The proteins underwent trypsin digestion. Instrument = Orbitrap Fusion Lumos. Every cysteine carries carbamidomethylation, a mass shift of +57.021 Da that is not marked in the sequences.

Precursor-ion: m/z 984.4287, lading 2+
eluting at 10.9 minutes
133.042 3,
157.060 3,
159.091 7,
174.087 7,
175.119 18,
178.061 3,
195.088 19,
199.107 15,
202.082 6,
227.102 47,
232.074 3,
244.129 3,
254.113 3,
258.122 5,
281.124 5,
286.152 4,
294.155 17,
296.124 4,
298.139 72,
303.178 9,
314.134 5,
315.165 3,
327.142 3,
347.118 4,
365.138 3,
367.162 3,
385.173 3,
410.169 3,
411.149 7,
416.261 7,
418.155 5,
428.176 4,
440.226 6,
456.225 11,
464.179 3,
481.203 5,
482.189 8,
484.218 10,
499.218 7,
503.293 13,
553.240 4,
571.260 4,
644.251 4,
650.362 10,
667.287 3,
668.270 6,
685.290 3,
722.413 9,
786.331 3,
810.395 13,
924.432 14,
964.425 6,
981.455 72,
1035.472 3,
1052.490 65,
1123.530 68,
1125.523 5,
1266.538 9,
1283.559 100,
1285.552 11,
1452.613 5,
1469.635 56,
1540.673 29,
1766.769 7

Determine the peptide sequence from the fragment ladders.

The precursor sits at m/z 984.4287 with charge 2+, so the neutral mass is 1966.843 Da.

y-ion series, C-terminus onward, starting at 19.018 (water plus a proton):
y1 175.119: +156.101 = R
y2 303.178: +128.059 = Q
y3 416.261: +113.083 = L/I
y4 503.293: +87.032 = S
y5 650.362: +147.069 = F
y6 810.395: +160.033 = C(+57.02)
y7 924.432: +114.037 = N
y8 981.455: +57.023 = G
y9 1052.490: +71.035 = A
y10 1123.530: +71.040 = A
y11 1283.559: +160.029 = C(+57.02)
y12 1469.635: +186.076 = W
y13 1540.673: +71.038 = A
y15 1766.769: +226.096 = a gap that fits E + P (order open)
Interval from the last y ion to the full peptide (MH+): 201.08 = a gap that fits N + S (order open)

b ladder, read from the N-terminal end, beginning with a proton (1.007):
b2 202.082: +201.075 = a gap that fits N + S (order open)
b4 428.176: +226.094 = a gap that fits E + P (order open)
b5 499.218: +71.042 = A
b6 685.290: +186.072 = W

Putting the steps together: <gap 201.075><gap 226.094>AWCAAGNCFSLQR. This is not a full sequence. Any L could be I.

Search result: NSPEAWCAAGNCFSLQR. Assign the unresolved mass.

- NS: calculated 201.075, observed 201.075
- PE: calculated 226.095, observed 226.094
The peptide's calculated mass is 1966.841 Da.

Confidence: 0.99
Fragment annotation:
133.04  imm C(cam)
159.09  imm W
174.09  a2
175.12  y1
199.11  int(PE-CO)
202.08  b2
227.10  int(PE)
232.07  int(CA)
258.12  int(AW)
281.12  b3-H2O
286.15  y2-NH3
296.12  int(SPE-H2O)
298.14  int(PEA)
303.18  y2
314.13  int(SPE)
347.12  int(WC)
385.17  int(SPEA)
410.17  b4-H2O
411.15  b4-NH3
416.26  y3
418.16  int(AWC)
428.18  b4
481.20  b5-H2O
482.19  b5-NH3
484.22  int(PEAW)
499.22  b5
503.29  y4
644.25  int(PEAWC)
650.36  y5
667.29  b6-H2O
668.27  b6-NH3
685.29  b6
810.40  y6
924.43  y7
964.43  y8-NH3
981.46  y8
1035.47  y9-NH3
1052.49  y9
1123.53  y10
1266.54  y11-NH3
1283.56  y11
1452.61  y12-NH3
1469.64  y12
1540.67  y13
1766.77  y15